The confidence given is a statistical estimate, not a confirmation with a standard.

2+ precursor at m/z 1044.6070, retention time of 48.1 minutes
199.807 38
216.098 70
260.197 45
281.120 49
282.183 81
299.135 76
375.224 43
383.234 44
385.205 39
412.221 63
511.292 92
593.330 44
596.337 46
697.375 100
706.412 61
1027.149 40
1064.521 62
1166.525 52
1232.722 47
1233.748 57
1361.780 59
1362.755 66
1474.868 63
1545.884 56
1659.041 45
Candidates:
#1 NTTILAIEALQTILAFDLK - 99%
Formula: C96H162N22O29
Share of listed intensity explained: 47%
Bond coverage: 9 of 18
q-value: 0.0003
Neutral mass: 2087.199 Da
Order not fixed by the main ion series: N1-T2, T3-L5, A9-I13, A15-F16, L18-K19
Interpreted peaks:
199.807 38 none
216.098 70 b2
260.197 45 y2
281.120 49 none
282.183 81 none
299.135 76 b3-H2O
375.224 43 y3
383.234 44 none
385.205 39 none
412.221 63 b4-H2O
511.292 92 none
593.330 44 y5
596.337 46 b6-H2O
697.375 100 none
706.412 61 y6
1027.149 40 none
1064.521 62 none
1166.525 52 none
1232.722 47 y11
1233.748 57 none
1361.780 59 y12
1362.755 66 none
1474.868 63 y13
1545.884 56 y14
1659.041 45 none

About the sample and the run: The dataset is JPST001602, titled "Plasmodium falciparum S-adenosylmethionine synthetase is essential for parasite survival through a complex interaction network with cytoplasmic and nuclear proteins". Conditions of this sample: organism: Plasmodium falciparum; strain: NF54; extract: streptavidin pull-down of biotinylated proteins; method: nanoLC-MS/MS Orbitrap Exploris 480 DDA positive mode. The protease used was trypsin. Tandem mass spectra were obtained by HCD.